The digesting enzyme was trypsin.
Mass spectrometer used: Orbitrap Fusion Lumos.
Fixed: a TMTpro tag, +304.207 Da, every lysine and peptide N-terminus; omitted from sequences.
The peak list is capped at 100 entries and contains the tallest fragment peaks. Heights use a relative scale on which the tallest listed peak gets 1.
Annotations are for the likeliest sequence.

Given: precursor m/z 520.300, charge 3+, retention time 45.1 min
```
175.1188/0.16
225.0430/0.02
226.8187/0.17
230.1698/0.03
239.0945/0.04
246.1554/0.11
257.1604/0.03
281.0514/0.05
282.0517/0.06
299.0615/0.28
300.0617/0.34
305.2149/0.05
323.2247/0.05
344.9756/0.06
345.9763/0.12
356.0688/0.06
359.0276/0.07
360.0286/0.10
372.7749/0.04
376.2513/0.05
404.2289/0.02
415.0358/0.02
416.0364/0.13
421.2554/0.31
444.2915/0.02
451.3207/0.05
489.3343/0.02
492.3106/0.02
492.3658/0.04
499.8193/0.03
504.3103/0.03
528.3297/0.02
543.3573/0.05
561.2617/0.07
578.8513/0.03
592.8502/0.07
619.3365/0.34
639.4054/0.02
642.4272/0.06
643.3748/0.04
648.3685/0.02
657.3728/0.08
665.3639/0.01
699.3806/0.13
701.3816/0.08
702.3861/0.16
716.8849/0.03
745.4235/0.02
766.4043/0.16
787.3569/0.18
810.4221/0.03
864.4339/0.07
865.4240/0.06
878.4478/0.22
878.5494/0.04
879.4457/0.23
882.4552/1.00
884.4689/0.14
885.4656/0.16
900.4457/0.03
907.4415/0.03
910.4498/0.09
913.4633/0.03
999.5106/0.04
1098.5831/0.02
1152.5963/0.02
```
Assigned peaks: 175.1188 y(1) +R | 246.1554 y(2) +A | 561.2617 y(5) +GEE | 787.3569 y(7) +PE | 900.4457 y(8) +L | 999.5106 y(9) +V | 1098.5831 y(10) +V | 499.8193 b(6)^2 | 528.3297 b(7)^2 +G | 592.8502 b(8)^2 +E | 657.3728 b(9)^2 +E | 543.3573 b(2)-NH3 | 642.4272 b(3)-NH3 | 648.3685 b(9)-H2O^2 | 305.2149 cleaved tag
Putative peptide: RVVLPEGEEAR
Assignment confidence: high
Modified residues: only the fixed ones
Molecular formula: C61[13C]7H116N18[15N]2O21
Calculated mass: 1557.8799 Da
Share of listed intensity explained: 16%
Cleavages seen: 9 of 10